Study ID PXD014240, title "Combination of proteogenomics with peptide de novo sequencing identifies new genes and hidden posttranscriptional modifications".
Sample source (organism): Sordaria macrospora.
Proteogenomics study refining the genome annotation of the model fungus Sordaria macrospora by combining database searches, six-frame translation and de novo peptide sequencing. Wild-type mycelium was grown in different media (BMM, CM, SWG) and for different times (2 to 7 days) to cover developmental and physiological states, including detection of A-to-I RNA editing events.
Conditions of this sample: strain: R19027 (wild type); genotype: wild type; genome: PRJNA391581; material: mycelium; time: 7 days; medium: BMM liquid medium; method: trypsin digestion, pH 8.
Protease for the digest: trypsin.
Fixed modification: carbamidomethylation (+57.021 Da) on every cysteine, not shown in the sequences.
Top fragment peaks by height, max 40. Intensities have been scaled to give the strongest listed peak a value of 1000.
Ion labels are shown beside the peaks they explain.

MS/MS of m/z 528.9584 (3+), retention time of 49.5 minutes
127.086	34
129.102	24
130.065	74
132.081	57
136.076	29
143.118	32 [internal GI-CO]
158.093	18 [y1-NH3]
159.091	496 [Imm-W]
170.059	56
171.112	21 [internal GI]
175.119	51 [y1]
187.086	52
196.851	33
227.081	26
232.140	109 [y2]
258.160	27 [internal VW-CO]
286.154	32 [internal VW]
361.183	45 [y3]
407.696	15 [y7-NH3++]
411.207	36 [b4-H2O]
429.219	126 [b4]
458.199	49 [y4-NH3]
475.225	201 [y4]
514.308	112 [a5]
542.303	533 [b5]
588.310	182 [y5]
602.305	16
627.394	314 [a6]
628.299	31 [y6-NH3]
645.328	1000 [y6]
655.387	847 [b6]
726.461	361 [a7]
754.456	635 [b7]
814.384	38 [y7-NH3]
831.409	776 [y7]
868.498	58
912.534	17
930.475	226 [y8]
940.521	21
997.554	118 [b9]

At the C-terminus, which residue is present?
Arginine (R).

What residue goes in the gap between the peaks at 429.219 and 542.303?
The spacing of 113.084 matches leucine or isoleucine (L/I), whose residue mass is 113.084.

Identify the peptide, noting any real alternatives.
RGQSLIVWGINEGR (confidence 99%)

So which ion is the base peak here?
You are looking at y6 at m/z 645.328, which corresponds to the last 6 residues (GINEGR), charge 1+.

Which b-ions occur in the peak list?
b4, b5, b6, b7 and b9.

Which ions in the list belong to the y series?
y1, y2, y3, y4, y5, y6, y7 and y8.